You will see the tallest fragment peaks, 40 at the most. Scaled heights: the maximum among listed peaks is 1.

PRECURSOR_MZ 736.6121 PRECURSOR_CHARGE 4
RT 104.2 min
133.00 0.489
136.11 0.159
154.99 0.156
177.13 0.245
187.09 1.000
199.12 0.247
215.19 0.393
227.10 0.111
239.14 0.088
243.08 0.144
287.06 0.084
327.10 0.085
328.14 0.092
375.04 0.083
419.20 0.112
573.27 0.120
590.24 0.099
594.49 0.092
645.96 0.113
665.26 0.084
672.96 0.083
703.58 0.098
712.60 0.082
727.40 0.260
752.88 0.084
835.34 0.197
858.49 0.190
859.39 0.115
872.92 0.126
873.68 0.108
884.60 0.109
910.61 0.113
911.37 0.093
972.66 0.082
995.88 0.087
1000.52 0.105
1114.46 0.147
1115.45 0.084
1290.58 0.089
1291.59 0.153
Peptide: TLLIVSHDQGFLDDVCTDIMHLDSQK
Chance of being right: 0.90
Modified residues: none | Calculated monoisotopic mass: 2942.4154 Da | Precursor mass error: +1.3 ppm
Peak identities: 187.09 is a2 | 215.19 is b2 | 727.40 is y6 | 835.34 is y22(3+) | 858.49 is y7 | 1291.59 is b23(2+) | 872.92 is y23(3+) | 573.27 is y5-NH3 | 859.39 is y7 iso1 | 645.96 is y11(2+) | 910.61 is y24(3+) | 590.24 is y5 | 328.14 is b3 | 594.49 is y10(2+) | 1290.58 is y11 | 239.14 is y4(2+) | 752.88 is y13(2+)

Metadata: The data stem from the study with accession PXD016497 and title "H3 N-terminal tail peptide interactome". Material from Xenopus laevis was analysed. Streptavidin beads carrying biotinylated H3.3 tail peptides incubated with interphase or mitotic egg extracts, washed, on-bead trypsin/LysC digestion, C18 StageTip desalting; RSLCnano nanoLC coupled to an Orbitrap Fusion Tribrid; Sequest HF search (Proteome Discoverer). The sample: material: egg extract; extract: biotinylated H3.3 N-terminal tail peptide pull-down, streptavidin beads. Protease: trypsin. Fragmentation | HCD. Fragment masses are of low resolution, good to about 0.5 m/z.